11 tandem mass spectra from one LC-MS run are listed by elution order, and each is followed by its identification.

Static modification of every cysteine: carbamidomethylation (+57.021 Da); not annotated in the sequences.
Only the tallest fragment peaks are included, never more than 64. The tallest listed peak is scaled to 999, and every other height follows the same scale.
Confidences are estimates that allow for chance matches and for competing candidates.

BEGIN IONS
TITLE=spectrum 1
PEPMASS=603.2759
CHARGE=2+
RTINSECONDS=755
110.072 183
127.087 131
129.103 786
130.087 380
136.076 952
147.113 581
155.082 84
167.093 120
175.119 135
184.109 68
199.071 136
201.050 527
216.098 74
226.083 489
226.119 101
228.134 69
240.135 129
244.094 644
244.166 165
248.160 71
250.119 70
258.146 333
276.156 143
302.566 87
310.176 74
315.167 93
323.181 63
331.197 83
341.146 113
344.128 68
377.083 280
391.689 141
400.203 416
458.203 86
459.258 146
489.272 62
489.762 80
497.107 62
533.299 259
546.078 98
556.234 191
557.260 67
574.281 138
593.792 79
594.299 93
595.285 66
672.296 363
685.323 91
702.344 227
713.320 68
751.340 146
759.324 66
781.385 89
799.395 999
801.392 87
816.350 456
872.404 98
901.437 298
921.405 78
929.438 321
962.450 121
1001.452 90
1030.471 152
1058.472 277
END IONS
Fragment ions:
129.103,y_1-H2O
130.087,y_1-NH3
136.076,imm Y
147.113,y_1
216.098,a_2
226.083,b_2-H2O
226.119,internal PQ
244.094,b_2
244.166,y_2
331.197,y_3
341.146,internal PQD
391.689,y_7-NH3++
400.203,y_7++
459.258,y_4
556.234,internal PQDQS
557.260,y_5-NH3
574.281,y_5
685.323,y_6-NH3
702.344,y_6
781.385,y_7-H2O
799.395,y_7
962.450,y_8
Sequence: ENYPQDQSPK
Certainty: high
Runners-up: none in contention
Calculated mass: 1204.5360 Da
Precursor mass error: +1.0 ppm
Precursor neutral mass: 1204.537 Da
Order not shown by the fragments: E1-N2

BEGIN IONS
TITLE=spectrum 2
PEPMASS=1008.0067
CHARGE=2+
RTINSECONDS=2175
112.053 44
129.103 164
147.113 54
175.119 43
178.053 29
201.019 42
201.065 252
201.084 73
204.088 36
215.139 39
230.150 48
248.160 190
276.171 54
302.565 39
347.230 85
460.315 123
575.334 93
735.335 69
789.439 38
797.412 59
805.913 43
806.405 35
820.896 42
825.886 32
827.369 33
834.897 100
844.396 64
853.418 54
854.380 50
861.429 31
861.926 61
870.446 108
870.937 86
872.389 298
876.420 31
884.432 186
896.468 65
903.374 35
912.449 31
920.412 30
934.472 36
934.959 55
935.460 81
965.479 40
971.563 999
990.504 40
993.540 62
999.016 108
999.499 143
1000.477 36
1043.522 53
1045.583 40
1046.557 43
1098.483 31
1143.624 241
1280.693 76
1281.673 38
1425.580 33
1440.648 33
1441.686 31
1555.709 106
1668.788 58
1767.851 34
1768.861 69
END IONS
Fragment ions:
129.103,y_1-H2O
147.113,y_1
230.150,y_2-H2O
248.160,y_2
276.171,b_2
347.230,y_3
460.315,y_4
575.334,y_5
735.335,b_6
789.439,y_7
805.913,y_14++
825.886,b_14-H2O++
834.897,b_14++
844.396,a_7
854.380,b_7-H2O
861.429,y_15-H2O++
861.926,y_15-NH3++
872.389,b_7
884.432,b_15++
934.472,y_16++
934.959,b_16++
935.460,b_16++ iso1
999.016,p-H2O++
999.499,p-NH3++
1046.557,y_9
1098.483,b_9
1143.624,y_10
1280.693,y_11
1555.709,b_13
1668.788,b_14
1767.851,b_15
1768.861,b_15 iso1
Sequence: FKENSEHPEKVDDLVTK
Certainty: high
Runners-up: none in contention
Calculated mass: 2014.0007 Da
Precursor mass error: -0.9 ppm
Precursor neutral mass: 2013.999 Da
Order not shown by the fragments: N4-E6, V11-D12

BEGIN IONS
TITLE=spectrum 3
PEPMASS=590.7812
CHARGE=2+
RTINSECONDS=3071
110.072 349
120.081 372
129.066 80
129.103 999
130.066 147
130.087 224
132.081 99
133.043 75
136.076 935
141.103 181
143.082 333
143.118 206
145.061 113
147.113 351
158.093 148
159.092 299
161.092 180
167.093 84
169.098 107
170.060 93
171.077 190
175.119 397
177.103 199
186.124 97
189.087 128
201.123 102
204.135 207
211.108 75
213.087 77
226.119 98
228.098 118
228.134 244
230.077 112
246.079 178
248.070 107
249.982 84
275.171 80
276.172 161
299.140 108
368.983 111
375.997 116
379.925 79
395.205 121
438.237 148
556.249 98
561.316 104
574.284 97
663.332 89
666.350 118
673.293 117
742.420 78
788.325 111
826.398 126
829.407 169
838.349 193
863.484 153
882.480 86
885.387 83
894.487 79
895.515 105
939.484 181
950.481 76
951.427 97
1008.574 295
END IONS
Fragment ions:
129.103,y_1-H2O
130.087,y_1-NH3
136.076,imm Y
147.113,y_1
161.092,a_2
171.077,b_2-H2O
189.087,b_2
275.171,y_2
438.237,y_3
666.350,y_5
829.407,y_6
Sequence: TSYYEVYQK
Certainty: high
Runners-up: none in contention
Calculated mass: 1179.5448 Da
Precursor mass error: +2.6 ppm
Precursor neutral mass: 1179.548 Da
Order not shown by the fragments: T1-S2, E5-V6

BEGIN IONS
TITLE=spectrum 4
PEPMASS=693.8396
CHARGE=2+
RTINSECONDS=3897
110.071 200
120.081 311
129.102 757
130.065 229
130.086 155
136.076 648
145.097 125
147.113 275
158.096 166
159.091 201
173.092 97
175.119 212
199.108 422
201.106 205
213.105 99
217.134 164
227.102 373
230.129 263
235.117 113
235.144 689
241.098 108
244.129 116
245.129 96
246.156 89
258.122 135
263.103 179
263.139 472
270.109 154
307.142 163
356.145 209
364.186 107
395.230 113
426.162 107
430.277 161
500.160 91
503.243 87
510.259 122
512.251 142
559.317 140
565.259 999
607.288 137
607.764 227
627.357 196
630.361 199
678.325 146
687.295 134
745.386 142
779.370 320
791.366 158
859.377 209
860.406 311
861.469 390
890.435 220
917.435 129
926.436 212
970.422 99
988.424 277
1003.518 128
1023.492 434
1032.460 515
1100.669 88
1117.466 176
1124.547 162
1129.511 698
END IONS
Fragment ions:
120.081,imm F
129.102,y_1-H2O
130.086,y_1-NH3
136.076,imm Y
147.113,y_1
235.144,a_2
245.129,b_2-H2O
263.139,b_2
307.142,y_2
364.186,b_3
503.243,y_9-H2O++
512.251,y_9++
607.288,y_5
678.325,y_6
779.370,y_7
926.436,y_8
1023.492,y_9
1124.547,y_10
Sequence: YVTPFTASNVCK
Certainty: high
Runners-up: none in contention
Calculated mass: 1385.6649 Da
Precursor mass error: -0.2 ppm
Precursor neutral mass: 1385.665 Da
Order not shown by the fragments: Y1-V2, S8-V10

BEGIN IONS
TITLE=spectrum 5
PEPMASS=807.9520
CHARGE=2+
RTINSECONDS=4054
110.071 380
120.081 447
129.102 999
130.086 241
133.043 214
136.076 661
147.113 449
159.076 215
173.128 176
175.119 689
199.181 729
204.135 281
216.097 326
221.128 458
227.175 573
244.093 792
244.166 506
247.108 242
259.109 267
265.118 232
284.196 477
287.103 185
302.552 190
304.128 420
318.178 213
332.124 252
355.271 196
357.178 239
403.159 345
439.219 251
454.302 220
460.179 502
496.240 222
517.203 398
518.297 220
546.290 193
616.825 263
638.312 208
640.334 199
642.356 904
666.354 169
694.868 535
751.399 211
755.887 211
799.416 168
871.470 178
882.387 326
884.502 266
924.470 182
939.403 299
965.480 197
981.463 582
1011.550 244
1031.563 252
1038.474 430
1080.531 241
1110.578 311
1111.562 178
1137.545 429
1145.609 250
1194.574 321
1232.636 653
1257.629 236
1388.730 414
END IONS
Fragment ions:
120.081,imm F
175.119,y_1
199.181,a_2
227.175,b_2
284.196,b_3
616.825,y_10++
642.356,y_5
666.354,y_11++
694.868,y_12++
884.502,y_7
1031.563,y_8
1145.609,y_9
1232.636,y_10
1388.730,y_12
Sequence: LIGVSNFNKPQIER
Certainty: high
Runners-up: none in contention
Calculated mass: 1613.8889 Da
Precursor mass error: +0.3 ppm
Precursor neutral mass: 1613.889 Da
Order not shown by the fragments: N8-K9, P10-E13

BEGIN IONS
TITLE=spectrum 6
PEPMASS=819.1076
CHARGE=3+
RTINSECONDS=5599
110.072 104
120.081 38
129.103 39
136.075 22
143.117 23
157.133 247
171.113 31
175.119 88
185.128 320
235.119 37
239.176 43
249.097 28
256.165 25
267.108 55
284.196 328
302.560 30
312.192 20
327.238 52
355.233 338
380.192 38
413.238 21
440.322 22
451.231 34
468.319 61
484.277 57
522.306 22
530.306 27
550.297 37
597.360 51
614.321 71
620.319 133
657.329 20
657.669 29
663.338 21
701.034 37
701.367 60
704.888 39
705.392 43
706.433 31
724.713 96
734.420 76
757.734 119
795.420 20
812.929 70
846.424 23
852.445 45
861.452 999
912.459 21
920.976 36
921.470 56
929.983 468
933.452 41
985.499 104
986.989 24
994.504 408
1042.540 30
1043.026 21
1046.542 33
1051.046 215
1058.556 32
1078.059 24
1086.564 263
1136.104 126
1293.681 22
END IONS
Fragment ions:
110.072,imm H
120.081,imm F
136.075,imm Y
143.117,internal VA-CO
157.133,a_2
171.113,internal VA
175.119,y_1
185.128,b_2
235.119,internal HP
249.097,internal EH-H2O
267.108,internal EH
284.196,b_3
327.238,a_4
355.233,b_4
380.192,internal IEH
413.238,internal VAIE
440.322,a_5
451.231,internal AIEH
468.319,b_5
597.360,b_6
620.319,y_5
704.888,y_12++
705.392,y_12++ iso1
724.713,y_19+++
734.420,b_7
757.734,y_20+++
812.929,y_14++
846.424,y_7-NH3
852.445,y_15-H2O++
861.452,y_15++
920.976,y_16-H2O++
921.470,y_16-NH3++
929.983,y_16++
933.452,y_8-NH3
985.499,y_17-H2O++
994.504,y_17++
1042.540,y_18-NH3++
1046.542,y_9-NH3
1051.046,y_18++
1078.059,y_19-NH3++
1086.564,y_19++
1136.104,y_20++
1293.681,b_12
Sequence: AIVAIEHPSEVFVISSRPYGQR
Certainty: high
Runners-up: none in contention
Calculated mass: 2454.3019 Da
Precursor mass error: -0.4 ppm
Precursor neutral mass: 2454.301 Da
Order not shown by the fragments: A1-I2, S9-E10, V11-F12, V13-R17, P18-Q21

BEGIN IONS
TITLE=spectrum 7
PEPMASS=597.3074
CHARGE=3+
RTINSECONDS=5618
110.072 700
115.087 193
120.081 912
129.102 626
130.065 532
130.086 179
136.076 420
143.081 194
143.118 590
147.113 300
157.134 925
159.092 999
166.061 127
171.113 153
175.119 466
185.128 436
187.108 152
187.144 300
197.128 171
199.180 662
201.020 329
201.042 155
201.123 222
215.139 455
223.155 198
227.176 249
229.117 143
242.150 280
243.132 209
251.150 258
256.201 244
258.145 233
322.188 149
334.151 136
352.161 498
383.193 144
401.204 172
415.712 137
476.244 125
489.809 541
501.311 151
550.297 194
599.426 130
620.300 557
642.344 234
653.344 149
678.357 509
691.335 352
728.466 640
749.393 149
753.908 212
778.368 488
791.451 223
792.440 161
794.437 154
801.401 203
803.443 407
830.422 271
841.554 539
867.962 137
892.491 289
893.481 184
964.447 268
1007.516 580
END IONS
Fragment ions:
129.102,y_1-H2O
130.086,y_1-NH3
147.113,y_1
159.092,imm W
215.139,a_2
243.132,b_2
383.193,b_4-H2O
401.204,b_4
476.244,y_4
620.300,y_6
642.344,b_6
691.335,y_7
778.368,y_8
964.447,y_9
Sequence: LETGIQLAWSAGSNNTK
Certainty: high
Runners-up: none in contention
Calculated mass: 1788.9006 Da
Precursor mass error: -0.1 ppm
Precursor neutral mass: 1788.900 Da
Order not shown by the fragments: L1-E2, T3-G4, I5-Q6, L7-A8, G12-S13, N14-T16

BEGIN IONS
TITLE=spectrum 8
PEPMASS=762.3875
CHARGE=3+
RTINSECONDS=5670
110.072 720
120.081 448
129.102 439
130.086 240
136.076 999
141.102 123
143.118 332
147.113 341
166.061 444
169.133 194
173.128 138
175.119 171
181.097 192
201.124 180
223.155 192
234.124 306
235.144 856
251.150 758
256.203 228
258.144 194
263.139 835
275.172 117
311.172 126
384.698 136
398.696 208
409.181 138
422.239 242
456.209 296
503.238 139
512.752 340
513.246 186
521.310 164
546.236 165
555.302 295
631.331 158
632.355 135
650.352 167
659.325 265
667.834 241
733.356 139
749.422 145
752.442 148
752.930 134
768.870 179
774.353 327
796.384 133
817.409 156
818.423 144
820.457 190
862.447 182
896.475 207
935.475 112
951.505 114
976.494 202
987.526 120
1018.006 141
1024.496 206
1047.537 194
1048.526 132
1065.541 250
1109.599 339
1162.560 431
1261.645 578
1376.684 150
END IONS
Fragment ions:
110.072,imm H
120.081,imm F
129.102,y_1-H2O
130.086,y_1-NH3
147.113,y_1
223.155,a_2
251.150,b_2
258.144,y_2-NH3
275.172,y_2
311.172,internal PVN
398.696,b_7++
409.181,internal HGVD
422.239,y_3
503.238,internal DHHI
512.752,b_9++
513.246,internal PVNMA
521.310,y_4
631.331,y_11++
650.352,y_5
659.325,b_6
667.834,b_12++
733.356,b_13++
749.422,y_6
768.870,b_14++
796.384,b_7
820.457,y_7
951.505,y_8
1018.006,y_18++
1024.496,b_9
1047.537,y_9-H2O
1065.541,y_9
1376.684,y_12
Sequence: IHGVDHHIDPVNMAVEVFQK
Certainty: high
Runners-up: none in contention
Calculated mass: 2284.1423 Da
Precursor mass error: -0.7 ppm
Precursor neutral mass: 2284.141 Da
Order not shown by the fragments: I1-H2, G3-H6, P10-V11

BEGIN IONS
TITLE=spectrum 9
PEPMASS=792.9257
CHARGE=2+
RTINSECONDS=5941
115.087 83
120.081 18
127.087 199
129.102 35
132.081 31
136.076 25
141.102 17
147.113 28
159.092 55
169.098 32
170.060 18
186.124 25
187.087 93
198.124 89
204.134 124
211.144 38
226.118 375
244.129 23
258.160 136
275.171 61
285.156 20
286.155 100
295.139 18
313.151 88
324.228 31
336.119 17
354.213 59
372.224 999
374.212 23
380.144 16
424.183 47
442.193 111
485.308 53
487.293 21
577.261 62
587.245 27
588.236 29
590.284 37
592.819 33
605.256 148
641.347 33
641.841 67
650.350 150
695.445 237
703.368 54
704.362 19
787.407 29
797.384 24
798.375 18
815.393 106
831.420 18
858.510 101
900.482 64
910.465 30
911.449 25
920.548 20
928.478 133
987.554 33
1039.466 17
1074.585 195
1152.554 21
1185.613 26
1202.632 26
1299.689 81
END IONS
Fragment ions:
129.102,y_1-H2O
136.076,imm Y
141.102,internal PA-CO
147.113,y_1
159.092,imm W
169.098,internal PA
186.124,y_2-H2O
198.124,internal PQ-CO
204.134,y_2
211.144,internal PL
226.118,internal PQ
258.160,a_2
275.171,y_3
286.155,b_2
295.139,internal PQS-H2O
313.151,internal PQS
324.228,internal PLI
354.213,y_4-H2O
372.224,y_4
380.144,internal SEY
442.193,internal PQSE
485.308,y_5
487.293,internal YPLI
592.819,y_11-H2O++
605.256,internal PQSEY
641.347,y_12-H2O++
641.841,y_12-NH3++
650.350,y_12++
695.445,y_7
858.510,y_8
987.554,y_9
1074.585,y_10
1185.613,y_11-NH3
1202.632,y_11
1299.689,y_12
Sequence: VWPQSEYPLIPAGK
Certainty: high
Runners-up: none in contention
Calculated mass: 1583.8348 Da
Precursor mass error: +1.3 ppm
Precursor neutral mass: 1583.837 Da
Order not shown by the fragments: V1-W2, P8-L9

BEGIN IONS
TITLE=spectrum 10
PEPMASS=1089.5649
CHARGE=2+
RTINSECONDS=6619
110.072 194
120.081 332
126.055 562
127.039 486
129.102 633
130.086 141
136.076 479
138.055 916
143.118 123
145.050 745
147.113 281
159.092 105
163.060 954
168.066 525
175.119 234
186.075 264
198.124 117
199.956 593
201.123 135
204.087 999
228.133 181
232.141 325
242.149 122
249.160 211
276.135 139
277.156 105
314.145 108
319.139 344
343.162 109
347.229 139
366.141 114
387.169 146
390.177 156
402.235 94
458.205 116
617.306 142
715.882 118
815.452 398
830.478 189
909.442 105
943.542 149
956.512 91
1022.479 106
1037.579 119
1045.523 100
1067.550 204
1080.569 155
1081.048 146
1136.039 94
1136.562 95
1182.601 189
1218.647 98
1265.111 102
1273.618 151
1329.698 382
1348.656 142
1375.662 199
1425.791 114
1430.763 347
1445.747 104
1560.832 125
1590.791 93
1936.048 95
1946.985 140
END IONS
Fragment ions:
120.081,imm F
175.119,y_1
232.141,y_2
830.478,y_8
909.442,b_7
1080.569,p-H2O++
1081.048,p-NH3++
1348.656,b_11
1946.985,b_17
Sequence: TFFIRDEPINDSIGLLDGR
Certainty: fairly high
Runners-up: none in contention
Calculated mass: 2177.1117 Da
Precursor mass error: +1.6 ppm
Precursor neutral mass: 2177.115 Da
Order not shown by the fragments: T1-E7, P8-D11, S12-D17

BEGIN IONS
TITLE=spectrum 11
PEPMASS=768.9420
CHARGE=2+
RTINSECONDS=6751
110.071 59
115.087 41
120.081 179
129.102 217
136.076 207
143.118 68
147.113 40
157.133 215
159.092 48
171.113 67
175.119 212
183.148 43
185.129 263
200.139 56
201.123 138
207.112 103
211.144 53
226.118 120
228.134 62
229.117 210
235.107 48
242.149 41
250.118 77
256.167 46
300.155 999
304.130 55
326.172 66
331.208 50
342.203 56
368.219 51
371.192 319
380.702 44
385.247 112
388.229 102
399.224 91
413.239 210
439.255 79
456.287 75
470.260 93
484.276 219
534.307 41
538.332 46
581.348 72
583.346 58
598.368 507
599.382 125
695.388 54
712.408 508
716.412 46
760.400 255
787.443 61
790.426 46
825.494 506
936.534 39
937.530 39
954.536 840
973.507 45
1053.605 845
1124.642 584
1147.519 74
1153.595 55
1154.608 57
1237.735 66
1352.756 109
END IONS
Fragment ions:
143.118,internal AV-CO
157.133,a_2
171.113,internal AV
175.119,y_1
183.148,internal PL-CO
185.129,b_2
200.139,internal LN-CO
201.123,internal LD-CO
211.144,internal PL
228.134,internal LN
229.117,internal LD
300.155,b_3
331.208,y_3
342.203,internal LDL
385.247,a_4
388.229,y_4
399.224,internal DLAV
413.239,b_4
484.276,b_5
583.346,b_6
598.368,y_6
695.388,y_7-NH3
712.408,y_7
825.494,y_8
936.534,y_9-H2O
937.530,y_9-H2O iso1
954.536,y_9
1053.605,y_10
1124.642,y_11
1237.735,y_12
1352.756,y_13
Sequence: ALDLAVELNPLGGVR
Certainty: high
Runners-up: none in contention
Calculated mass: 1535.8671 Da
Precursor mass error: +1.5 ppm
Precursor neutral mass: 1535.869 Da
Order not shown by the fragments: A1-L2, P10-L11, G13-V14

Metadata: The sample derives from Tenebrio molitor. Conditions of this sample: material: ovary; time: 1 days post-eclosion. Proteolysis was carried out with trypsin. Precursors were fragmented using HCD; instrument: Q Exactive HF.